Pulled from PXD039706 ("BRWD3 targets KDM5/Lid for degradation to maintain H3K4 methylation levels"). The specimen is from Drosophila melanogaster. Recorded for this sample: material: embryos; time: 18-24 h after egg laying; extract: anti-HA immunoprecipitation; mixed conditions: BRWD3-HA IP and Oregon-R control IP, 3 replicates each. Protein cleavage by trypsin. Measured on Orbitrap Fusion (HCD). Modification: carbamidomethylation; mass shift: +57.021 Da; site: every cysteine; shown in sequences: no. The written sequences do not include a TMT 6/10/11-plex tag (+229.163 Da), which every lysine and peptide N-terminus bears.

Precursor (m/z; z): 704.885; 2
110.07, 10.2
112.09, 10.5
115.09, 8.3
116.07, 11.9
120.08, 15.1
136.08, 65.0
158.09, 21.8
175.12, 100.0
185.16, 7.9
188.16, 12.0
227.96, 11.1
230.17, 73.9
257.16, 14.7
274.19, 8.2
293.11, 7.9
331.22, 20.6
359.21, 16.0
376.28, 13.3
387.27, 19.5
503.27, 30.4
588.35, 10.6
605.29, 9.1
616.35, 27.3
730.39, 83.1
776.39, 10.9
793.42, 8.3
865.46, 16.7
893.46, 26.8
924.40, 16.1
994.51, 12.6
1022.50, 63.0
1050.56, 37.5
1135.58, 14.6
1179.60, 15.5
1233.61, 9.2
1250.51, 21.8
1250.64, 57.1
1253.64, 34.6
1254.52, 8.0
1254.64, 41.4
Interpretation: EGSINYELVR
Match confidence: 0.99
Theoretical neutral mass: 1407.7561 Da | Bonds covered: 8 of 9 | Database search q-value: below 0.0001 | Neutral mass: 1407.755 Da
Explained peaks: 175.12 y1, 730.39 b5, 230.17 intact tag, 136.08 Y immonium, 1022.50 b7, 1050.56 y9, 503.27 b3, 616.35 b4, 893.46 b6, 158.09 y1-NH3, 331.22 a1, 387.27 y3, 865.46 a6, 359.21 b1, 257.16 y2-NH3, 1135.58 b8, 994.51 a7, 776.39 y6-NH3, 588.35 a4, 112.09 R-NH3 immonium, 793.42 y6, 274.19 y2, 293.11 internal YE